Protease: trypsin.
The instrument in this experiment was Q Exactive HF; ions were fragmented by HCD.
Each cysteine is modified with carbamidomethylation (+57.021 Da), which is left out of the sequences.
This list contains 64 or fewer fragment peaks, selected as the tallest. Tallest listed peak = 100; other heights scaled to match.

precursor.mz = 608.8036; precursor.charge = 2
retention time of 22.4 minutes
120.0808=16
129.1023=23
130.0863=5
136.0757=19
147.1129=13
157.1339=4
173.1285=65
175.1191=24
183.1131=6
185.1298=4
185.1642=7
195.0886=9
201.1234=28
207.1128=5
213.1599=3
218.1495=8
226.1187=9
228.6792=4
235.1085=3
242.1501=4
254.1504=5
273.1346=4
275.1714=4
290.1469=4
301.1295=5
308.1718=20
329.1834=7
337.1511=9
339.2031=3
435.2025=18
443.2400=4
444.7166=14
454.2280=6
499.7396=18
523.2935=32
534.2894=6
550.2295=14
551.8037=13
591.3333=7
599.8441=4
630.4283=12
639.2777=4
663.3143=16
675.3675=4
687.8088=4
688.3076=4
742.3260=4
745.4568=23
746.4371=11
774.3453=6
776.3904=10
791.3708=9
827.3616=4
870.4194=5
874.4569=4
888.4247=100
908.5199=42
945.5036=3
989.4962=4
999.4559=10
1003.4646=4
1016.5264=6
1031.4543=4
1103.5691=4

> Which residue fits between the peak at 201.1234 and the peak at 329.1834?
A difference of 128.0600 is observed; it matches glutamine (Q), residue mass 128.0586.

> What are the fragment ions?
147.1129 y1; 218.1495 y2; 275.1714 y3; 435.2025 y4; 550.2295 y5; 663.3143 y6; 791.3708 y7; 888.4247 y8; 444.7166 y8(2+); 201.1234 b2; 329.1834 b3; 999.4559 b9; 129.1023 y1-H2O; 130.0863 y1-NH3; 774.3453 y7-NH3; 870.4194 y8-H2O; 499.7396 y9-H2O(2+); 183.1131 b2-H2O; 173.1285 a2; 226.1187 internal QP; 242.1501 internal LQ; 339.2031 internal LQP; 454.2280 internal PQLD

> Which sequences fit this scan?
SLQPQLDCGAK (prob. 99%)

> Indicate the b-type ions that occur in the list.
b2, b3 and b9.